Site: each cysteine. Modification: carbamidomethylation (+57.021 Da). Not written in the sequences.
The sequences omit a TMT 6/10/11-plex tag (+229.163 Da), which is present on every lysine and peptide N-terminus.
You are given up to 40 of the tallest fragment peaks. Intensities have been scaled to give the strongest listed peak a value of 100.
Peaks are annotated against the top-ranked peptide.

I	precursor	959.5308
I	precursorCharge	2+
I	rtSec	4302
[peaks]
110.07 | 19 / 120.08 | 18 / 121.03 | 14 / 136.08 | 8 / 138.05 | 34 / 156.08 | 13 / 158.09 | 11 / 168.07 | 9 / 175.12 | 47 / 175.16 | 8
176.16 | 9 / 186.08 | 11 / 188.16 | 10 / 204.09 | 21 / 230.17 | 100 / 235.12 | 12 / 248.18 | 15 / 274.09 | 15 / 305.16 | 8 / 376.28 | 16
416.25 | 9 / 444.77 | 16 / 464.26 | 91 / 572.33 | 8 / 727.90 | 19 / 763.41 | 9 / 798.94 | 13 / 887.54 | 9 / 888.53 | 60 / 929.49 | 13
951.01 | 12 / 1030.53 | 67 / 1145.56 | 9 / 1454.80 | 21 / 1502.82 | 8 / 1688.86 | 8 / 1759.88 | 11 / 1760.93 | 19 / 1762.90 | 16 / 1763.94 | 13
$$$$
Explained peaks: 175.12 = y1, 464.26 = y4, 1030.53 = y10, 1145.56 = y11, 1502.82 = y12, 416.25 = b1, 888.53 = b3, 572.33 = b6(2+), 1454.80 = b9, 727.90 = b9(2+), 798.94 = b11(2+), 158.09 = y1-NH3, 305.16 = y2-NH3, 951.01 = parent-NH3(2+), 120.08 = F immonium, 230.17 = whole tag
Matches:
* WKDAPSPVDAAFR, very strong, 99%
PTMs: only the fixed ones; Chemical formula: C83[13C]8H138N20[15N]2O23; Monoisotopic mass: 1917.0514 Da; Error: -2.3 ppm; Intensity explained: 61%; Backbone bonds with an ion: 7 of 12; Protein's organism: Bos taurus; Stretches of unproven order: A4-S6, P7-D9

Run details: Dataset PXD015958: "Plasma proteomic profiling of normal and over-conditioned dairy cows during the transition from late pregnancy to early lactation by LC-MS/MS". The analysed material came from Bos taurus. Sample details: strain: Holstein; material: blood plasma. Digestion of the proteins employed trypsin. Spectra were acquired on Q Exactive Plus.